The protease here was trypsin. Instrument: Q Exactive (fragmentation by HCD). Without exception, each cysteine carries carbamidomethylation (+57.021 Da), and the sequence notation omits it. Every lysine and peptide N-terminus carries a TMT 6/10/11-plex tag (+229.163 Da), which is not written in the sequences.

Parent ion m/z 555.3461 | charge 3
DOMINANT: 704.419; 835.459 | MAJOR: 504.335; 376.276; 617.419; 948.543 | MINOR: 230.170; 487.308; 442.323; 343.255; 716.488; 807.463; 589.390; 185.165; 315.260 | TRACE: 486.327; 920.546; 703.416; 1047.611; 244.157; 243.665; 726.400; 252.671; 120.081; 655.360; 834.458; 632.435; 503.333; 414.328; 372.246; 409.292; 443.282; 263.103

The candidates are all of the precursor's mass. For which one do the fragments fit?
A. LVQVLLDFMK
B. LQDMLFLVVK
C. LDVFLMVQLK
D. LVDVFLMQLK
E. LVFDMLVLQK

E.

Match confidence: 99%
Ion assignments:
120.081  F immonium
230.170  whole tag
244.157  y2-NH3 2+
252.671  y2 2+
263.103  internal FD
315.260  a1
343.255  b1
376.276  y1
414.328  a2
442.323  b2
486.327  y2-H2O
487.308  y2-NH3
504.335  y2
589.390  b3
617.419  y3
704.419  b4
716.488  y4
807.463  a5
835.459  b5
920.546  a6
948.543  b6
1047.611  b7